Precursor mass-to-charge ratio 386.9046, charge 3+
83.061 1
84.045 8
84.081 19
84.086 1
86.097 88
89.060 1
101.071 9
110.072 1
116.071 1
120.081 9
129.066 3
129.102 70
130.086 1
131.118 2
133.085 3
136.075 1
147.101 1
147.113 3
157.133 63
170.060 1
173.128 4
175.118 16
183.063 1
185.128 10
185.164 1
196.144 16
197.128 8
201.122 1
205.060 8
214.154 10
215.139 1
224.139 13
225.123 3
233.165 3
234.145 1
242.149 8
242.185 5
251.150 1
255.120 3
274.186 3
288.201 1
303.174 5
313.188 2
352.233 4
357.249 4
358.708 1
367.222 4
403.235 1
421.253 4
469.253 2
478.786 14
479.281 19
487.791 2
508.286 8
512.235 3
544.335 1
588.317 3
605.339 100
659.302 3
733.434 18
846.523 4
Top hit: ALQLKPSFVR 99%
Elemental formula: C54H91N15O13
Calculated mass: 1157.6921 Da
Precursor mass error: -0.1 ppm
Cleavages seen: 9 of 9
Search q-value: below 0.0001
From protein: Peroxisomal targeting signal receptor (PEX5, P35056)
Location: 517-526
Assignments:
83.061 1 unknown
84.045 8 imm Q-NH3
84.081 19 imm K-NH3
84.086 1 unknown
86.097 88 imm L/I
89.060 1 unknown
101.071 9 imm Q
110.072 1 unknown
116.071 1 unknown
120.081 9 imm F
129.066 3 unknown
129.102 70 unknown
130.086 1 unknown
131.118 2 unknown
133.085 3 unknown
136.075 1 unknown
147.101 1 unknown
147.113 3 unknown
157.133 63 a2
170.060 1 unknown
173.128 4 unknown
175.118 16 y1
183.063 1 unknown
185.128 10 b2
185.164 1 unknown
196.144 16 unknown
197.128 8 unknown
201.122 1 unknown
205.060 8 unknown
214.154 10 LQ-CO internal
215.139 1 unknown
224.139 13 unknown
225.123 3 unknown
233.165 3 unknown
234.145 1 unknown
242.149 8 LQ internal
242.185 5 LK internal
251.150 1 unknown
255.120 3 unknown
274.186 3 y2
288.201 1 unknown
303.174 5 y5++
313.188 2 b3
352.233 4 unknown
357.249 4 unknown
358.708 1 y6-NH3++
367.222 4 y6++
403.235 1 unknown
421.253 4 y3
469.253 2 unknown
478.786 14 y8-H2O++
479.281 19 y8-NH3++
487.791 2 y8++
508.286 8 y4
512.235 3 unknown
544.335 1 y9++
588.317 3 y5-NH3
605.339 100 y5
659.302 3 unknown
733.434 18 y6
846.523 4 y7

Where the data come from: Organism of origin: Saccharomyces cerevisiae. Sample conditions: material: whole cell lysate, affinity pulldown eluate; medium: YPD; time: mid-exponential phase. The peptides result from digestion with trypsin. The instrument was Q Exactive.